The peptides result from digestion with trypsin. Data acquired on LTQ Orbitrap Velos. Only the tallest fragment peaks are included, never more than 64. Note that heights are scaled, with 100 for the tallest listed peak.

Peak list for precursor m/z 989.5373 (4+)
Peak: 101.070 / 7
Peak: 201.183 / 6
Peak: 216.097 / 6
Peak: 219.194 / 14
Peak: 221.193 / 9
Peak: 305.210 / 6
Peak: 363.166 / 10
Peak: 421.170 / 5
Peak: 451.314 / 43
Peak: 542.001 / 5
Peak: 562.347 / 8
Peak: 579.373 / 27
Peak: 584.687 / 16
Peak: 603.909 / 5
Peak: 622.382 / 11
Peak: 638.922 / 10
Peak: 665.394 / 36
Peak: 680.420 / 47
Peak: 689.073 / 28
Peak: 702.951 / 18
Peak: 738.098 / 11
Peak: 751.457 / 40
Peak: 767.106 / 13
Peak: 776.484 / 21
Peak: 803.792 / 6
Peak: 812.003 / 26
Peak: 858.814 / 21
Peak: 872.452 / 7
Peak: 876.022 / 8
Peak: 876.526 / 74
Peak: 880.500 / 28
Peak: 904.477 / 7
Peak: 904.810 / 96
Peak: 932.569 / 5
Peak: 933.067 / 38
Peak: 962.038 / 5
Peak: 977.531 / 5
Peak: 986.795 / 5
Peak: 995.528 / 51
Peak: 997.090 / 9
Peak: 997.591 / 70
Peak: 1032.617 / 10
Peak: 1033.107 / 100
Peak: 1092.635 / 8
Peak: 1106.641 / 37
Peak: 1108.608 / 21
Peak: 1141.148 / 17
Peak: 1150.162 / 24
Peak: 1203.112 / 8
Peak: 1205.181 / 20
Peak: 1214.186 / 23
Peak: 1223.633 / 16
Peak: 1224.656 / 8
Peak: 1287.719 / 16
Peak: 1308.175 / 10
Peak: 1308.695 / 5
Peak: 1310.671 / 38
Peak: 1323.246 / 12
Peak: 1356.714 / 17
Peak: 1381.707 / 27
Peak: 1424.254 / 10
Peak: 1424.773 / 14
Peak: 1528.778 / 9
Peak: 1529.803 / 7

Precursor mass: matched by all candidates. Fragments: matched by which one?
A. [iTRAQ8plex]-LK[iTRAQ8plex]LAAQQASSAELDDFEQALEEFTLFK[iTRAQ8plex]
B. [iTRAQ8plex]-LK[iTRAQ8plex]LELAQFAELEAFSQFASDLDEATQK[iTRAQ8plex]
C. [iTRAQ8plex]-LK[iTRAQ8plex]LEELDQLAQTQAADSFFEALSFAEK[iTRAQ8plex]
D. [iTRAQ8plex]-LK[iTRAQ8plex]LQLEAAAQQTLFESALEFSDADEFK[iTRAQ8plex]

Chosen: B ([iTRAQ8plex]-LK[iTRAQ8plex]LELAQFAELEAFSQFASDLDEATQK[iTRAQ8plex]).

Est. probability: 99%
Labelled peaks: 101.070 is imm. Q, 216.097 is internal SQ, 305.210 is intact tag, 363.166 is internal FSQ, 421.170 is internal FASD, 451.314 is y_1, 562.347 is y_2-17, 579.373 is y_2, 638.922 is b_6^2, 680.420 is y_3, 702.951 is b_7^2, 751.457 is y_4, 776.484 is b_8^2, 812.003 is b_9^2, 876.526 is b_10^2, 880.500 is y_5, 933.067 is b_11^2, 995.528 is y_6, 997.591 is b_12^2, 1033.107 is b_13^2, 1106.641 is b_14^2, 1108.608 is y_7, 1141.148 is b_15-18^2, 1150.162 is b_15^2, 1205.181 is b_16-18^2, 1214.186 is b_16^2, 1223.633 is y_8, 1287.719 is b_17^2, 1310.671 is y_9, 1323.246 is b_18^2, 1381.707 is y_10, 1424.254 is b_20^2, 1528.778 is y_11, 1529.803 is b_22-17^2